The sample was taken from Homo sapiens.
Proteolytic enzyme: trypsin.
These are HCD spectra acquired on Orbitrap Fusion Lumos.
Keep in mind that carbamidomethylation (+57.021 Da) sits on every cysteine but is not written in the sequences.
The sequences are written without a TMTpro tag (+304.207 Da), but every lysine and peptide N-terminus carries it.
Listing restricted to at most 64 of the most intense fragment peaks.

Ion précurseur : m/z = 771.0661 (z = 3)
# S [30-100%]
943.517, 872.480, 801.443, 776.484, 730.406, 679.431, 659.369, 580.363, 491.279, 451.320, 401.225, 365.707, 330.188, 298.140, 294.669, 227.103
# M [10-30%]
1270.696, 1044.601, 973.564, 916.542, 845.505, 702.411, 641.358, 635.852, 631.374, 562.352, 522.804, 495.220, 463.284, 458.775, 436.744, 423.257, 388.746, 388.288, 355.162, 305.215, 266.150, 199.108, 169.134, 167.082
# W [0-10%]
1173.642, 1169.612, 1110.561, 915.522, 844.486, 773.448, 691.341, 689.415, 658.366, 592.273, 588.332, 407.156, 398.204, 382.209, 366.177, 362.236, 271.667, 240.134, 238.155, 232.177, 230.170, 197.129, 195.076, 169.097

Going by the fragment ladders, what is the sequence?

Precursor neutral mass is 2310.176 Da (m/z 771.0661, charge state 3+).

y series from the C-terminal end, starting value H2O + H+ (19.018):
y1 451.320: +432.302 = K(+304.21)
y2 580.363: +129.043 = E
y3 679.431: +99.068 = V
y4 776.484: +97.053 = P
Intact peptide (MH+) less the final y ion: 1534.70 = unidentified residues

b series, read from the N-terminus, starting from a proton (1.007):
b1 362.236: +361.229 = G with the terminal +304.21
b2 491.279: +129.043 = E
b3 588.332: +97.053 = P
b4 659.369: +71.037 = A
b5 730.406: +71.037 = A
b6 801.443: +71.037 = A
b7 872.480: +71.037 = A
b8 943.517: +71.037 = A
b10 1169.612: +226.095 = maybe E + P; order not shown

Across the two ladders, b 1169.612 to the complement of y 776.484: 366.10 = unidentified residues

These singly charged ions give only part of the sequence: GEPAAAAA{226.095}{366.10}PVEK.

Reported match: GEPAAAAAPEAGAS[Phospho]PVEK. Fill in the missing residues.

The gap of 226.095 is PE, calculated 226.095.
The gap of 366.10 is AGAS[Phospho], calculated 366.094.
The peptide's calculated mass is 2310.175 Da.

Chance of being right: 99%
Interpreted peaks: 169.097 [internal PA] | 169.134 [internal PV-CO] | 197.129 [internal PV] | 199.108 [internal EP-CO] | 227.103 [internal EP] | 240.134 [internal PAA] | 298.140 [internal EPA] | 305.215 [intact tag] | 355.162 [internal PEAG] | 362.236 [b1] | 382.209 [internal PAAAA] | 388.746 [y4^2+] | 423.257 [y5-H3PO4^2+] | 451.320 [y1] | 458.775 [y6-H3PO4^2+] | 463.284 [a2] | 491.279 [b2] | 522.804 [y8-H3PO4^2+] | 562.352 [y2-H2O] | 580.363 [y2] | 588.332 [b3] | 631.374 [a4] | 635.852 [y10-H3PO4^2+] | 641.358 [b4-H2O] | 659.369 [b4] | 679.431 [y3] | 702.411 [a5] | 730.406 [b5] | 773.448 [a6] | 776.484 [y4] | 801.443 [b6] | 844.486 [a7] | 845.505 [y5-H3PO4] | 872.480 [b7] | 915.522 [a8] | 916.542 [y6-H3PO4] | 943.517 [b8] | 973.564 [y7-H3PO4] | 1044.601 [y8-H3PO4] | 1169.612 [b10] | 1173.642 [y9-H3PO4] | 1270.696 [y10-H3PO4]